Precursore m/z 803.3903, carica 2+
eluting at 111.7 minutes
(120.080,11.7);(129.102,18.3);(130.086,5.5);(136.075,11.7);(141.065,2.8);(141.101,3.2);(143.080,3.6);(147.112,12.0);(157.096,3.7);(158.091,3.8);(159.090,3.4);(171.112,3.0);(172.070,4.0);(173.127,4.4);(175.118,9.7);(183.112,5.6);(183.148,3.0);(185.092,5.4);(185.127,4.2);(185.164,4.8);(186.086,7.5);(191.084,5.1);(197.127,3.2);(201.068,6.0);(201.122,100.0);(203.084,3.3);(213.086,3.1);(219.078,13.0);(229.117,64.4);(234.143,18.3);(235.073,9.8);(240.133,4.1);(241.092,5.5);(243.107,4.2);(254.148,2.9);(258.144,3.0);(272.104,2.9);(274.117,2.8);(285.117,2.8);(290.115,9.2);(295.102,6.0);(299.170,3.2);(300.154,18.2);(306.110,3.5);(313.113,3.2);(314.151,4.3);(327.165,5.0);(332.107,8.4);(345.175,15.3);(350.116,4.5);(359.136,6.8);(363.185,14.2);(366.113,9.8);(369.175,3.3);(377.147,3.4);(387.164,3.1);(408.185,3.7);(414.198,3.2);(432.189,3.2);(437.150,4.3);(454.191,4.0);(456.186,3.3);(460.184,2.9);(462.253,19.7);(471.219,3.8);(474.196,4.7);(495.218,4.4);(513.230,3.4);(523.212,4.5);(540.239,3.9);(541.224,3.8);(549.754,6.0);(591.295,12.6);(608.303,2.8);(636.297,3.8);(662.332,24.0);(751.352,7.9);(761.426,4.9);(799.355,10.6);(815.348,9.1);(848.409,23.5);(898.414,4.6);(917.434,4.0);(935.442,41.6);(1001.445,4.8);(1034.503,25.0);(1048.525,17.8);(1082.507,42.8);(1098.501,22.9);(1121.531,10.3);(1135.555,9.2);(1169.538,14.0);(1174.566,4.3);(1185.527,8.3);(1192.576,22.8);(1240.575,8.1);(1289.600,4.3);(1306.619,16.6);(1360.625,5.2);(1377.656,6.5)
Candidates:
1. DLANGSLSWAEVESK	firm
PTMs: none; Chemical formula: C69H108N18O26; Error: -1.3 ppm; Cleavages seen: 13 of 14; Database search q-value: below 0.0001; Protein's organism: Sparus aurata; Neutral mass: 1604.766 Da; Stretches of unproven order: D1-L2
Ions assigned: 129.102 is y1-H2O, 130.086 is y1-NH3, 147.112 is y1, 158.091 is AN-CO internal, 159.090 is imm W, 172.070 is NG internal, 185.127 is LA internal, 186.086 is AN internal, 201.122 is a2, 229.117 is b2, 234.143 is y2, 240.133 is GSL-H2O internal, 243.107 is ANG internal, 258.144 is GSL internal, 274.117 is SW internal, 299.170 is LAN internal, 300.154 is b3, 345.175 is y3-H2O, 363.185 is y3, 387.164 is WAE internal, 414.198 is b4, 454.191 is b5-NH3, 462.253 is y4, 471.219 is b5, 474.196 is SWAE internal, 540.239 is b6-H2O, 541.224 is b6-NH3, 591.295 is y5, 662.332 is y6, 848.409 is y7, 917.434 is y8-H2O, 935.442 is y8, 1048.525 is y9, 1135.555 is y10, 1174.566 is y11-H2O, 1192.576 is y11, 1289.600 is y12-NH3, 1306.619 is y12, 1360.625 is y13-NH3, 1377.656 is y13
Probably co-isolated: MSM[+15.9949]ASPSVGSMFMAR (2+), giving 175.118 is y1, 219.078 is b2, 366.113 is b3, 437.150 is b4, 799.355 is y7, 1082.507 is y10, 1169.538 is y11, 1240.575 is y12

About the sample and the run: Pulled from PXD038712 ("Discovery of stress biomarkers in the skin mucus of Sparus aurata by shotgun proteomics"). Taxonomy: Sparus aurata. The sample: material: skin mucus; treatment: hypoxia. Digestion enzyme: trypsin. Data were collected on Q Exactive.